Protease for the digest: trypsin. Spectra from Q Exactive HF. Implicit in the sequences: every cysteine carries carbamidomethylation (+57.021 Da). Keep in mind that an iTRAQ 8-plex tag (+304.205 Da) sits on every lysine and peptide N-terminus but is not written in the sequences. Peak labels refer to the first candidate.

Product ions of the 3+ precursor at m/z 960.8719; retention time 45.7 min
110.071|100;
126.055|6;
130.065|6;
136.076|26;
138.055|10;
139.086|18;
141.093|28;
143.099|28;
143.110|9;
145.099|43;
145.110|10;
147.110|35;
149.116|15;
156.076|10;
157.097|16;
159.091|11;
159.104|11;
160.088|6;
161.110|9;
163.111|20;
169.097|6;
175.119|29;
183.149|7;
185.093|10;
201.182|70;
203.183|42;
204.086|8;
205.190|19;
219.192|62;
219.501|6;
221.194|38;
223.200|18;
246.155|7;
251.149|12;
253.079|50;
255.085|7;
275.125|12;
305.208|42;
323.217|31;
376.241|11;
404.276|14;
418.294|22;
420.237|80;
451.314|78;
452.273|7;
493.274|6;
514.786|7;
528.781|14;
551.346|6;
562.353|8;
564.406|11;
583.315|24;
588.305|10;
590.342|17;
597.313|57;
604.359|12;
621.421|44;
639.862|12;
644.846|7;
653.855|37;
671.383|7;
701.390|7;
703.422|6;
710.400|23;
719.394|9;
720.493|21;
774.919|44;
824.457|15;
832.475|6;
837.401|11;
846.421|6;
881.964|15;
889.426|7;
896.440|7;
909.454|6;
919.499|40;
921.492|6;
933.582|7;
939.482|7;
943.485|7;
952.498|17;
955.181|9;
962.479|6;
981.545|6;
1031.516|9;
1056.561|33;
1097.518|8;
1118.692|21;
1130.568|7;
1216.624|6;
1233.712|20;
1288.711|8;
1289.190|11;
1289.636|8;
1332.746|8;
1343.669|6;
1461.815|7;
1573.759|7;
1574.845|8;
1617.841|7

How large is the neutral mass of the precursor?
2879.594 Da, from (m/z − 1.00728) × 3.

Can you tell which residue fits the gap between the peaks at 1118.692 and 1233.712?
Subtraction gives 115.020, which matches the residue mass of asparagine (N) with deamidation (115.027).

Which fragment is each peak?
110.07 → H immonium
157.10 → internal VG
251.15 → internal HL
275.13 → internal HH
420.24 → b1
451.31 → y1
493.27 → internal HLLE
528.78 → b7^2
562.35 → a3
564.41 → y2
588.31 → b8-18^2
590.34 → b3
597.31 → b8^2
621.42 → y3
644.85 → b9-18^2
653.86 → b9^2
701.39 → b10-18^2
703.42 → b4
710.40 → b10^2
720.49 → y4
774.92 → b11^2
824.46 → b12^2
881.96 → b13^2
919.50 → b6
955.18 → precursor-17^3
981.55 → y15^2
1031.52 → b16^2
1056.56 → b7
1118.69 → y8
1233.71 → y9
1288.71 → b9-18
1461.82 → y11

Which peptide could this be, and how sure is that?
N[Deamidated]GLLTDHHLLEVN[Deamidated]GQNVVGLK
Confidence: 99%
Other candidates: none

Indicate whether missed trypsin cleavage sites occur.
Count: 0.

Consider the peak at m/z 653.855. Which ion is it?
Ion b9^2 is the peak at m/z 653.855: the first 9 residues (NGLLTDHHL), charge 2+.